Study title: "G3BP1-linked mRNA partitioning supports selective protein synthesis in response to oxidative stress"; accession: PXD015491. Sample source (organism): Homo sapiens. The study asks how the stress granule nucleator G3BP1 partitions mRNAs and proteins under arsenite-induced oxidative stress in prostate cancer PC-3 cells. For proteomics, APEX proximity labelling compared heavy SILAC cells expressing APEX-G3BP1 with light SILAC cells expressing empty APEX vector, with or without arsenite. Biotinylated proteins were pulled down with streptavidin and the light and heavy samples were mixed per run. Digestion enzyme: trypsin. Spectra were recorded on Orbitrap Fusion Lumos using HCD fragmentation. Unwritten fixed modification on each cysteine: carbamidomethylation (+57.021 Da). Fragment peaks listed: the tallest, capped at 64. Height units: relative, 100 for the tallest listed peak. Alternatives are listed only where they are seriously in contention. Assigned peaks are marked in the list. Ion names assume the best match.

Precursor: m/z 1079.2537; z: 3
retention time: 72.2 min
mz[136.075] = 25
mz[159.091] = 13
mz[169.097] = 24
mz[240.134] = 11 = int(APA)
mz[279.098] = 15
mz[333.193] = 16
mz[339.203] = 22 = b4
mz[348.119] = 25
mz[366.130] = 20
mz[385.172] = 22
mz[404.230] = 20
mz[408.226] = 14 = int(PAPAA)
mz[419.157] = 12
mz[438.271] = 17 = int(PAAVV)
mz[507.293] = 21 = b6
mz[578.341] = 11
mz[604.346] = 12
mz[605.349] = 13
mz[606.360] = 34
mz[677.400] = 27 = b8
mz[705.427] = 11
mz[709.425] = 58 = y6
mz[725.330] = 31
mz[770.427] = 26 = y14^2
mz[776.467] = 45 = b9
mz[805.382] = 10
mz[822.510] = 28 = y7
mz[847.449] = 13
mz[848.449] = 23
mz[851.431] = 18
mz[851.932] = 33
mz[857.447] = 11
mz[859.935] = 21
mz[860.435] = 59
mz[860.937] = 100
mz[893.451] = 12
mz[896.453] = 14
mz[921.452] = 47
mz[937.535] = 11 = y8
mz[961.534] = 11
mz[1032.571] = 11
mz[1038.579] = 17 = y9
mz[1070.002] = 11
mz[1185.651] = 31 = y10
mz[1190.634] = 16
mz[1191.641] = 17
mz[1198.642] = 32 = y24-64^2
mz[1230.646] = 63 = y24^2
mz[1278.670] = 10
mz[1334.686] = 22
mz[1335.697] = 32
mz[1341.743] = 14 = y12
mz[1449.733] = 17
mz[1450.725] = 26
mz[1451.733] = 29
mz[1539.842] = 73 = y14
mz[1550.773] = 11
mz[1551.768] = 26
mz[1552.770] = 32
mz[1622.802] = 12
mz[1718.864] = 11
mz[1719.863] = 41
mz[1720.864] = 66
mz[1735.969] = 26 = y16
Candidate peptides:
1. VAPAPAAVVPPTGPGM[+15.9949]APVPTGVFTDIPISNIR[+10.0083] [65%]
2. VAPAPAAVVPPTGP[+15.9949]GMAPVPTGVFTDIPISNIR[+10.0083] [20%]
These differ only in where the modification sits.
From protein: Dihydrolipoyllysine-residue acetyltransferase component of pyruvate dehydrogenase complex, mitochondrial (DLAT, P10515)
Residues: 397-429